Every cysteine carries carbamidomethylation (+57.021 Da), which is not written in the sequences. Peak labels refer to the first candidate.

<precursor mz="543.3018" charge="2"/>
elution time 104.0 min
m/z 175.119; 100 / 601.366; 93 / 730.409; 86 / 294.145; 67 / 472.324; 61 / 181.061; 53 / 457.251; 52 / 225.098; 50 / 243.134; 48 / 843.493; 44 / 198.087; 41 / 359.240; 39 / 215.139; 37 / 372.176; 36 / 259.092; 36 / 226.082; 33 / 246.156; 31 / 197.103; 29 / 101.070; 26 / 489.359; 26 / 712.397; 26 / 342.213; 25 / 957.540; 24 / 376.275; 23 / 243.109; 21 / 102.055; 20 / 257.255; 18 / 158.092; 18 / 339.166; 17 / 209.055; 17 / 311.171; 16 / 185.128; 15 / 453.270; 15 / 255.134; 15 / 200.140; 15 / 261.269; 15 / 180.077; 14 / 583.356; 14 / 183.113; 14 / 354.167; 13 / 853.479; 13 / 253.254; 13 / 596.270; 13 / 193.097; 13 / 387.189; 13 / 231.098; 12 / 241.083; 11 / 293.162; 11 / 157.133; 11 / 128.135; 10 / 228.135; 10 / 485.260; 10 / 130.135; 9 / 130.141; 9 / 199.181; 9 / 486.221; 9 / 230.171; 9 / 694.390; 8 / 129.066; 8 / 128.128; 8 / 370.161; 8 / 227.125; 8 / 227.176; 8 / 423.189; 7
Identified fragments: 175.119 y1, 246.156 y2, 359.240 y3, 472.324 y4, 601.366 y5, 730.409 y6, 843.493 y7, 957.540 y8, 243.109 b2, 158.092 y1-NH3, 342.213 y3-NH3, 583.356 y5-H2O, 712.397 y6-H2O, 225.098 b2-H2O, 226.082 b2-NH3, 339.166 b3-NH3, 596.270 b5-H2O, 101.070 a1, 157.133 LA-CO internal, 185.128 LA internal, 199.181 IL-CO internal, 200.140 NL-CO internal, 215.139 LE-CO internal, 227.176 IL internal, 228.135 NL internal, 231.098 EE-CO internal, 241.083 EE-H2O internal, 243.134 LE internal, 259.092 EE internal, 354.167 LEE-H2O internal, 372.176 LEE internal, 485.260 LEEI internal, 486.221 NLEE internal, 102.055 Imm-E
Best candidate: QNLEEILAR
Confidence: confident
Mods: none | Calculated monoisotopic mass: 1084.5877 Da | Bonds covered: 8 of 8 | Measured neutral mass: 1084.589 Da | Residues whose order the peaks leave open: none

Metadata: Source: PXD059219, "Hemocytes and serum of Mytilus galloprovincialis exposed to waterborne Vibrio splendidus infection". The material is from Mytilus galloprovincialis. Mediterranean mussels were challenged with waterborne Vibrio splendidus for 24 hours and hemolymph proteomes were compared with unchallenged controls. Hemocytes and serum were analysed separately, each as a TMT 10-plex of 5 control and 5 infected pools, fractionated into 8 high-pH fractions. Sample conditions: run type: fraction series; material: hemocytes; tmt mix: 5 control and 5 Vibrio splendidus infected pools; fraction: high pH fraction 1. Digestion: trypsin. Data were collected on LTQ Orbitrap Elite.